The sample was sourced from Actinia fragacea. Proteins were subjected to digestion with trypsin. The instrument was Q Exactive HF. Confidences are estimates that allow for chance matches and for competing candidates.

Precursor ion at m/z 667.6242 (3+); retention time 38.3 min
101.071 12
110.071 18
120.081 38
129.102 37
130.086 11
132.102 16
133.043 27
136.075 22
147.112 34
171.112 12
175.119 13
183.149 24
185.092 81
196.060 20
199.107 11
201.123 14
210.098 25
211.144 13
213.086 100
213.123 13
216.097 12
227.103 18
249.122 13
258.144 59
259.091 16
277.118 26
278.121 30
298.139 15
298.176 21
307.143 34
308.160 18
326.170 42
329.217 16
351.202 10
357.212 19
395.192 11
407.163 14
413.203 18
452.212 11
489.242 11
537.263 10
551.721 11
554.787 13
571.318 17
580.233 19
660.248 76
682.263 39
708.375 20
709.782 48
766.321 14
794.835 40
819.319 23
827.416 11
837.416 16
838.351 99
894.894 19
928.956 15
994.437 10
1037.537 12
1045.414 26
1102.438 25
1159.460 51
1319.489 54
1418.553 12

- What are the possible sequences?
  DPISGLVC(cam)GGPEHGSC(cam)AC(cam)K
Chance of being right: 0.99
Alternative assignments: none

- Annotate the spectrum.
  110.071 [imm H]; 129.102 [y1-H2O+]; 130.086 [y1-NH3+]; 133.043 [imm C(cam)]; 147.112 [y1+]; 171.112 [int. GL]; 183.149 [int. PI-CO]; 185.092 [a2+]; 199.107 [int. PE-CO]; 201.123 [int. IS]; 211.144 [int. PI]; 213.086 [b2+]; 227.103 [int. PE]; 258.144 [int. ISG]; 298.176 [a3+]; 307.143 [y2+]; 308.160 [b3-H2O+]; 326.170 [b3+]; 357.212 [int. SGLV]; 395.192 [b4-H2O+]; 413.203 [b4+]; 452.212 [b5-H2O+]; 551.721 [y10++]; 580.233 [y11++]; 660.248 [y12++]; 682.263 [y6+]; 709.782 [y13++]; 766.321 [y14++]; 794.835 [y15++]; 819.319 [y7+]; 838.351 [y16++]; 894.894 [y17++]; 1045.414 [y9+]; 1102.438 [y10+]; 1159.460 [y11+]; 1319.489 [y12+]; 1418.553 [y13+]

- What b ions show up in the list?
  b2, b3 and b4.

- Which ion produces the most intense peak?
  Ion b2+ is the peak at m/z 213.086: the first 2 residues (DP), charge 1+.

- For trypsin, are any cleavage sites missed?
  No missed cleavages.

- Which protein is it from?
  Integrin beta (LOC116296725, A0A6P8I7I9, Actinia tenebrosa), residues 564 to 582.